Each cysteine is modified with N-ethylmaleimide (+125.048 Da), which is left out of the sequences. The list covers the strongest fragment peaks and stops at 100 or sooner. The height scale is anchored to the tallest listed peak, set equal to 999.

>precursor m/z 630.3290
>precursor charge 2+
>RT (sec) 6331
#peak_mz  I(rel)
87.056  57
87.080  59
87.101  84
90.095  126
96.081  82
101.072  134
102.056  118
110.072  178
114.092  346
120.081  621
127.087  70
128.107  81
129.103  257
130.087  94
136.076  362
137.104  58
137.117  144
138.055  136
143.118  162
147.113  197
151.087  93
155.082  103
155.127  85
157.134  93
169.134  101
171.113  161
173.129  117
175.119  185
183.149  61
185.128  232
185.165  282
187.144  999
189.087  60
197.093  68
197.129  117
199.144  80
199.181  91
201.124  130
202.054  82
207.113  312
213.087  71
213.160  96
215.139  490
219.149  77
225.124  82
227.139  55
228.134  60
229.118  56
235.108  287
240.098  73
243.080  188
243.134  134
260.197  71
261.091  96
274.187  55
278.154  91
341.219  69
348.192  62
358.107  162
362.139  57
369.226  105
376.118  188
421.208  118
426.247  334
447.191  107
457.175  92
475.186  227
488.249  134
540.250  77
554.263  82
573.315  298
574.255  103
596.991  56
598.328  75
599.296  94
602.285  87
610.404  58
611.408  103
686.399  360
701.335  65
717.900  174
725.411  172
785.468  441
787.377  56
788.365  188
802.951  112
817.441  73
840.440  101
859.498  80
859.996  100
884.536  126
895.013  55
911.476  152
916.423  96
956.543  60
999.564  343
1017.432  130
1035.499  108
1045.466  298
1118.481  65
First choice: (ac)-AM(ox)DVVLFGPPR [more likely than not, 80%]
Measured neutral mass: 1258.643 Da
Fragment matches:
175.119	y1
369.226	y3
426.247	y4
573.315	y5
686.399	y6
785.468	y7
884.536	y8
999.564	y9
261.091	b2
376.118	b3
475.186	b4
574.255	b5
197.093	b2-CH4SO
243.080	b2-H2O
358.107	b3-H2O
457.175	b4-H2O
447.191	a4
598.328	prec-CH4SO^2+
362.139	M(ox)DV internal
120.081	imm F

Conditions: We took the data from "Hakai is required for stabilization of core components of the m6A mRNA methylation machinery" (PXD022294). The specimen is from Drosophila melanogaster. Recorded for this sample: strain: S2R+; material: cells; silac mix: Hakai knockdown (heavy) vs lacZ control knockdown (light), forward. Digestion was done with trypsin. The spectra come from Q Exactive Plus, and fragmentation was by HCD.